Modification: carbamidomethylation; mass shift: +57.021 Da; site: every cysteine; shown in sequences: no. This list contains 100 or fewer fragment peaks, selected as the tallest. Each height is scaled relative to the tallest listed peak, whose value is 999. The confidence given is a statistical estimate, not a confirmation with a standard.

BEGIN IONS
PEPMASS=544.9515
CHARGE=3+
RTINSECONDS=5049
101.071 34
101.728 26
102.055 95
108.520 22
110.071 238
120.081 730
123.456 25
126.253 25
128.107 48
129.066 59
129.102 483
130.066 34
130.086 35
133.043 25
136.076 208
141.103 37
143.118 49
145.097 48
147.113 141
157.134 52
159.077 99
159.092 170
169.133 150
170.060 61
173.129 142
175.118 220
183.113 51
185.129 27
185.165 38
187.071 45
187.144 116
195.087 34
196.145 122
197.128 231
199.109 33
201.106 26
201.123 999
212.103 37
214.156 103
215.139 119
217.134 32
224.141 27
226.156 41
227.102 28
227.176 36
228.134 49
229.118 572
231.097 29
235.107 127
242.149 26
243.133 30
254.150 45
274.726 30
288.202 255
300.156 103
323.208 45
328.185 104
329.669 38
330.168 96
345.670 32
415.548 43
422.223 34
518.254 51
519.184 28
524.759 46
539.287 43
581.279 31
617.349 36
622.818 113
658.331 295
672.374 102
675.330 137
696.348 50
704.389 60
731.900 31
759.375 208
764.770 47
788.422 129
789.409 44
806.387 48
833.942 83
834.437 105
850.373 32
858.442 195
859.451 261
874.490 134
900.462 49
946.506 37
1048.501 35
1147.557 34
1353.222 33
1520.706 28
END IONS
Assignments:
175.118 → y1 +R
288.202 → y2 +L
518.254 → y4 +DD
806.387 → y6 +CK
1048.501 → y8 +LE
524.759 → y8++
1147.557 → y9 +V
622.818 → y10++ +P
415.548 → y10+++
696.348 → y11++ +F
242.149 → b2 +QI
224.141 → b2-H2O
101.071 → a1
214.156 → a2
102.055 → E immonium
120.081 → F immonium
133.043 → C(cam) immonium
Sequences that fit:
1. QIFPVLECKDDLR (0.99)
Molecular formula: C72H117N19O22S
Mass error: -0.9 ppm
Backbone bonds with an ion: 8 of 12
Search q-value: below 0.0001
Protein: ATP-dependent RNA helicase SUPV3L1, mitochondrial (Supv3l1, Q80YD1)
Location: 168-180
Species: Mus musculus
Precursor neutral mass: 1631.833 Da
Order taken from the database: Q1-I2, L6-E7, C8-K9
Probable co-eluting peptide: DIVTPEAWR/2 at m/z 543.78, with b2 229.118, b3 328.185, y5 658.331, y6 759.375, y7 858.442

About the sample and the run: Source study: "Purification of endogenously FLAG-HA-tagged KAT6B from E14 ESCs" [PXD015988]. This sample is of Mus musculus origin. Conditions of this sample: strain: E14 embryonic stem cells; material: nuclear extract; genotype: endogenous N-terminal FLAG-HA-tagged Kat6b; treatment: FLAG affinity purification, bait KAT6B; extract: anti-FLAG pull-down eluate, in-gel trypsin digest. Digestion: trypsin. Setup: Orbitrap Fusion Lumos, HCD.